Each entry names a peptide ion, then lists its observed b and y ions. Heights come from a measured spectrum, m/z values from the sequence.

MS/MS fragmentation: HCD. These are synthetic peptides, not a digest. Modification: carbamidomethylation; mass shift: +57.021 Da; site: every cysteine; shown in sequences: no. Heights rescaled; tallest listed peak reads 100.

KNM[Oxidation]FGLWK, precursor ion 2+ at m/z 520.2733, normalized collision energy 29
```text
• 147.113 — 100 [y1];
• 243.145 — 11 [b2];
• 297.639 — 2 [b5^2+];
• 333.192 — 81 [y2];
• 390.181 — 6 [b3];
• 446.276 — 7 [y3];
• 447.221 — 2 [b7^2+];
• 456.226 — 6 [y7^2+];
• 503.298 — 20 [y4];
• 537.249 — 2 [b4];
• 594.270 — 7 [b5];
• 650.366 — 33 [y5];
• 707.354 — 66 [b6];
• 797.401 — 29 [y6];
• 893.434 — 35 [b7];
• 911.444 — 96 [y7]
```

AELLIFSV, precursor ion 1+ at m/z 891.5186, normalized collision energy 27
```text
• 201.087 — 9 [b2];
• 205.118 — 5 [y2];
• 314.171 — 81 [b3];
• 352.187 — 6 [y3];
• 427.255 — 100 [b4];
• 465.271 — 5 [y4];
• 540.339 — 29 [b5];
• 578.355 — 2 [y5];
• 687.408 — 10 [b6];
• 691.439 — 1 [y6];
• 774.440 — 4 [b7]
```

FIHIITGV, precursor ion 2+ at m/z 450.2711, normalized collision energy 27
```text
• 118.086 — 72 [y1];
• 175.108 — 92 [y2];
• 261.160 — 7 [b2];
• 276.155 — 23 [y3];
• 363.221 — 4 [b6^2+];
• 391.732 — 4 [b7^2+];
• 398.219 — 100 [b3];
• 511.303 — 86 [b4];
• 624.387 — 40 [b5];
• 639.382 — 3 [y6];
• 725.434 — 22 [b6];
• 782.456 — 33 [b7]
```

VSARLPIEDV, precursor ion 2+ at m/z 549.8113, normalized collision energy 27
```text
• 118.086 — 50 [y1];
• 187.108 — 27 [b2];
• 233.113 — 83 [y2];
• 312.695 — 13 [b6^2+];
• 362.156 — 20 [y3];
• 414.246 — 12 [b4];
• 433.758 — 19 [b8^2+];
• 491.272 — 81 [b9^2+];
• 527.330 — 27 [b5];
• 572.293 — 18 [y5];
• 737.467 — 67 [b7];
• 866.509 — 100 [b8];
• 912.515 — 17 [y8];
• 981.536 — 61 [b9];
• 999.547 — 27 [y9]
```

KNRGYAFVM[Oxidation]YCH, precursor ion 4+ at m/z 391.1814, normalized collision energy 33
```text
• 156.077 — 100 [y1];
• 207.115 — 1 [b5^3+];
• 228.638 — 1 [b4^2+];
• 240.089 — 1 [y3^2+];
• 310.169 — 2 [b5^2+];
• 316.107 — 16 [y2];
• 345.688 — 16 [b6^2+];
• 399.246 — 1 [b3];
• 419.222 — 22 [b7^2+];
• 468.756 — 6 [b8^2+];
• 479.171 — 10 [y3];
• 619.331 — 2 [b5];
• 626.206 — 4 [y4];
• 690.368 — 6 [b6];
• 837.437 — 4 [b7]
```

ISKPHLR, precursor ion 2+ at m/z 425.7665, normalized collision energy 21
```text
• 175.119 — 2 [y1];
• 201.123 — 3 [b2];
• 288.203 — 1 [y2];
• 325.708 — 13 [y5^2+];
• 329.218 — 2 [b3];
• 369.224 — 13 [y6^2+];
• 425.262 — 14 [y3];
• 426.271 — 100 [b4];
• 522.315 — 35 [y4];
• 650.410 — 4 [y5];
• 737.442 — 5 [y6]
```

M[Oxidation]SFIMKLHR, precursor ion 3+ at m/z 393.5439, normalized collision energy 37
```text
• 156.593 — 5 [y2^2+];
• 175.119 — 100 [y1];
• 235.075 — 7 [b2];
• 277.182 — 8 [y4^2+];
• 312.178 — 39 [y2];
• 342.702 — 12 [y5^2+];
• 382.143 — 4 [b3];
• 399.244 — 4 [y6^2+];
• 425.262 — 59 [y3];
• 553.357 — 51 [y4];
• 684.397 — 49 [y5];
• 797.481 — 10 [y6]
```

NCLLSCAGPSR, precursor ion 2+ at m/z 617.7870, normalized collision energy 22
```text
• 175.119 — 6 [y1];
• 262.151 — 15 [y2];
• 275.081 — 67 [b2];
• 359.204 — 13 [y3];
• 388.165 — 64 [b3];
• 416.225 — 27 [y4];
• 480.750 — 1 [y9^2+];
• 487.262 — 22 [y5];
• 501.249 — 33 [b4];
• 560.766 — 14 [y10^2+];
• 588.281 — 8 [b5];
• 647.293 — 24 [y6];
• 734.325 — 100 [y7];
• 819.349 — 7 [b7];
• 847.409 — 84 [y8];
• 876.370 — 6 [b8];
• 960.493 — 66 [y9];
• 1060.455 — 1 [b10]
```

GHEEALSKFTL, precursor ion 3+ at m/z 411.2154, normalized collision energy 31
```text
• 132.102 — 51 [y1];
• 195.088 — 77 [b2];
• 324.130 — 42 [b3];
• 453.173 — 70 [b4];
• 508.313 — 28 [y4];
• 524.210 — 100 [b5];
• 595.345 — 51 [y5];
• 637.294 — 28 [b6]
```

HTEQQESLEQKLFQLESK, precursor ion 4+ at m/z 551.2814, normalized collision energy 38
```text
• 147.113 — 50 [y1];
• 234.145 — 95 [y2];
• 239.114 — 100 [b2];
• 248.611 — 14 [b4^2+];
• 312.640 — 8 [b5^2+];
• 363.187 — 27 [y3];
• 368.156 — 34 [b3];
• 476.271 — 44 [y4];
• 496.215 — 78 [b4];
• 496.792 — 8 [y8^2+];
• 560.822 — 3 [y9^2+];
• 604.330 — 27 [y5];
• 624.274 — 50 [b5];
• 681.885 — 6 [y11^2+];
• 725.401 — 14 [y12^2+];
• 751.398 — 59 [y6];
• 753.316 — 12 [b6];
• 789.922 — 2 [y13^2+];
• 840.348 — 6 [b7];
• 864.483 — 52 [y7];
• 992.578 — 28 [y8];
• 1120.636 — 6 [y9];
• 1249.679 — 7 [y10]
```